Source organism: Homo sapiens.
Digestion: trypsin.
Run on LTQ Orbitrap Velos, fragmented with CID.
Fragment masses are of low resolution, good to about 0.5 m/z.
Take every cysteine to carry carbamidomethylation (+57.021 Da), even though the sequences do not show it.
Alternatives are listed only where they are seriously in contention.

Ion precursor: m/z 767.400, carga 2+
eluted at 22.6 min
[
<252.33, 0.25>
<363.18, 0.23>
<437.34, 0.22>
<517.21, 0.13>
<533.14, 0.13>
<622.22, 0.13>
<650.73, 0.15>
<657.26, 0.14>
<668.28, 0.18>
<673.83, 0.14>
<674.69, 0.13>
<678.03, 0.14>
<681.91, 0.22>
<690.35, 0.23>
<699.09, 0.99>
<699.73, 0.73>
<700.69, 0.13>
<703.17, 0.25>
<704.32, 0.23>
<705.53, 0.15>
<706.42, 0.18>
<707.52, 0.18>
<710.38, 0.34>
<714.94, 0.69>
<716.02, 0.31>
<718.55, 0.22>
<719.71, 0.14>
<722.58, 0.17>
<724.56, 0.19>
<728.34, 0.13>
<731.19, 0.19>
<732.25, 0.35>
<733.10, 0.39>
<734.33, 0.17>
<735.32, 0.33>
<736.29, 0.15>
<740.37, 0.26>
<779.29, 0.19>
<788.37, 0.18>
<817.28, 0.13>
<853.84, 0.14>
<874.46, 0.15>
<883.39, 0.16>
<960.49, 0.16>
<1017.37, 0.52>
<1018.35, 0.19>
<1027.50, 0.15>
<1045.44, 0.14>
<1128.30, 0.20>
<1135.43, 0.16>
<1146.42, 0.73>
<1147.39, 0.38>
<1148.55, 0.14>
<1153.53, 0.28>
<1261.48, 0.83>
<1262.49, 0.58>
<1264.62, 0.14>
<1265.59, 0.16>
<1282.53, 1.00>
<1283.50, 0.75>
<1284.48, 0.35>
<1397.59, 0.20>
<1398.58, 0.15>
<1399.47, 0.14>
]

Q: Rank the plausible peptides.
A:
#1 K[+8.0142]K[+8.0142]DEGSYSLEEPK[+8.0142] | very high

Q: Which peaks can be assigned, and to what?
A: {"363.18": "y3-H2O", "437.34": "y7(2+)", "517.21": "b4", "690.35": "b12(2+) or y12-H2O(2+)", "699.09": "y12(2+)", "710.38": "y6", "883.39": "a8", "960.49": "y8", "1017.37": "y9", "1018.35": "y9 M+1", "1135.43": "b10-H2O", "1146.42": "y10", "1147.39": "y10 M+1", "1153.53": "b10", "1261.48": "y11", "1262.49": "y11 M+1", "1264.62": "b11-H2O", "1265.59": "b11-NH3", "1282.53": "b11", "1283.50": "b11 M+1", "1397.59": "y12", "1398.58": "y12 M+1"}